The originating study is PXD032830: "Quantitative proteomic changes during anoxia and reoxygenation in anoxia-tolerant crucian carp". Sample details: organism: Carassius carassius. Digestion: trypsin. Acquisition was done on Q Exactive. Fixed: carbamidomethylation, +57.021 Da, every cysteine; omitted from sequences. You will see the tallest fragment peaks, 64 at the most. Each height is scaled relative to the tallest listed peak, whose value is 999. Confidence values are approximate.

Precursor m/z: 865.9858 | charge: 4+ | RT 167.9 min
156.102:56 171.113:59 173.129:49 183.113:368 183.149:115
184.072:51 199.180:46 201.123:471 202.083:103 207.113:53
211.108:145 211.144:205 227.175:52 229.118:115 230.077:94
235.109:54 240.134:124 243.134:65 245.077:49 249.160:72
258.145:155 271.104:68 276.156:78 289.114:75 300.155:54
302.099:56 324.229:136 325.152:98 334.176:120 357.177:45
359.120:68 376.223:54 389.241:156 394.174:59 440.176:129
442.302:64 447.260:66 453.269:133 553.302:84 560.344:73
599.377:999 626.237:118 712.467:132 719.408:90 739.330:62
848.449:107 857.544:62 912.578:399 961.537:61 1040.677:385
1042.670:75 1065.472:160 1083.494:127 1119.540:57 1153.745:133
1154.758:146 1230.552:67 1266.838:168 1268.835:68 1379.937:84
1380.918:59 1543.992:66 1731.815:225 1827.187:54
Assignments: 276.156 is y2+ | 389.241 is y3+ | 599.377 is y5+ | 712.467 is y6+ | 912.578 is y8+ | 1040.677 is y9+ | 1153.745 is y10+ | 1266.838 is y11+ | 1379.937 is y12+ | 229.118 is b2+ | 258.145 is y2-H2O+ | 211.108 is b2-H2O+ | 325.152 is b3-H2O+ | 440.176 is b4-H2O+ | 626.237 is b6-H2O+ | 739.330 is b7-H2O+ | 1083.494 is b10-H2O+ | 1230.552 is b11-H2O+ | 1731.815 is b16-NH3+ | 201.123 is a2+ | 171.113 is internal GL | 183.149 is internal IP-CO | 184.072 is internal SN-H2O | 199.180 is internal IL-CO | 202.083 is internal SN | 207.113 is internal SF-CO | 211.144 is internal IP | 227.175 is internal IL | 230.077 is internal ND | 235.109 is internal SF | 243.134 is internal LE | 245.077 is internal DE | 271.104 is internal SNS-H2O | 289.114 is internal SNS | 300.155 is internal EGL | 302.099 is internal DEG | 324.229 is internal LIP | 334.176 is internal SFV | 359.120 is internal NDE | 376.223 is internal VYI | 442.302 is internal LIKS | 447.260 is internal LAVY | 453.269 is internal PLLE | 1154.758 is y10+ M+1
Rank 1: EVNDEGLEKSFVSNSLAVYILIKSLIPLLEK (probable)
Modified residues: none; Formula: C159H262N36O49; Error: +0.7 ppm; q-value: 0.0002